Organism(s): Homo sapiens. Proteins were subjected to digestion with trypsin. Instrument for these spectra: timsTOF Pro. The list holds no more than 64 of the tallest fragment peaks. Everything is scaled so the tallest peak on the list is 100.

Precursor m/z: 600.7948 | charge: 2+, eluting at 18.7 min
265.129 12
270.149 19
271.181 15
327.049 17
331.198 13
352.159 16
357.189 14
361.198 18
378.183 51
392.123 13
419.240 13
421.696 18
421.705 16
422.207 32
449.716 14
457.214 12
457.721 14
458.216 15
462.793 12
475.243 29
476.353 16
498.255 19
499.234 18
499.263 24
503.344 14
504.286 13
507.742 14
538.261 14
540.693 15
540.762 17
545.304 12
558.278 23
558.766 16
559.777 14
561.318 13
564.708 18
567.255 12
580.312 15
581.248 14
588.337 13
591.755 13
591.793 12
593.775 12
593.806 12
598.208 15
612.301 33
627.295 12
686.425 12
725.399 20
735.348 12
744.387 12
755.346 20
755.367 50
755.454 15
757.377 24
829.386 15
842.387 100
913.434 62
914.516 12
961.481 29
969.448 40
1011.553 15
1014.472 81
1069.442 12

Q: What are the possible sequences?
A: SVTASGAEHWR, probability 99%

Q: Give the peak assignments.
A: y2 (361.198) | y3 (498.255) | y4 (627.295) | y6 (755.367) | y6++ (378.183) | y7 (842.387) | y7++ (421.696) | y8 (913.434) | y8++ (457.214) | y9 (1014.472) | y9++ (507.742) | y9-NH3++ (499.234) | b3-H2O (270.149) | parent-H2O++ (591.793)